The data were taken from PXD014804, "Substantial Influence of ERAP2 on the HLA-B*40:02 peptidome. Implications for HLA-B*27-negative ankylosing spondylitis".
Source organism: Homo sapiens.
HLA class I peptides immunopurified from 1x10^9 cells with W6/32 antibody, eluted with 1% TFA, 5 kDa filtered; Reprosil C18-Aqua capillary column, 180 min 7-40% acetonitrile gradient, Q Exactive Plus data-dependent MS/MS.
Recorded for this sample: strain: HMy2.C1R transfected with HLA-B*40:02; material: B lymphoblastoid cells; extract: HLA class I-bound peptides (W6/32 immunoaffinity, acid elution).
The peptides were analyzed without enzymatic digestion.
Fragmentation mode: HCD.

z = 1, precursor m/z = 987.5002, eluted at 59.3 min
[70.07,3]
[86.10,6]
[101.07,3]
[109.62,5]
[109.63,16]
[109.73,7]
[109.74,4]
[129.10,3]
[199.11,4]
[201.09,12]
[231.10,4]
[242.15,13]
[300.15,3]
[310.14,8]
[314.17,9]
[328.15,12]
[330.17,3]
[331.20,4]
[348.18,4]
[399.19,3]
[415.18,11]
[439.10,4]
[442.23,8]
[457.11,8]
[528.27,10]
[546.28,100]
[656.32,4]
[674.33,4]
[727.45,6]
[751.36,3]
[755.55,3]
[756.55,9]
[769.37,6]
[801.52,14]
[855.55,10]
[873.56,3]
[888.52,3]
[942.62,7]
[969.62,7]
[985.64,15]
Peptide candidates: {"AELQPTESL": "high"}
Modified residues: none; Precursor error: +0.9 ppm; Cleavages seen: 5 of 8; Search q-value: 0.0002; From protein: KAT8 regulatory NSL complex subunit 2 (KANSL2, Q9H9L4); Location: 395-403; Species: Homo sapiens; Neutral mass: 986.493 Da; Order not shown by the fragments: A1-E2, P5-T6, S8-L9
Assigned peaks:
70.07,P immonium
86.10,L/I immonium
101.07,Q immonium
199.11,internal PT
201.09,b2
231.10,internal TE
242.15,internal LQ
310.14,internal PTE-H2O
314.17,b3
328.15,internal PTE
330.17,y3-H2O
348.18,y3
415.18,internal PTES
442.23,b4
528.27,y5-H2O
546.28,y5
656.32,y6-H2O
674.33,y6
751.36,b7-H2O
769.37,b7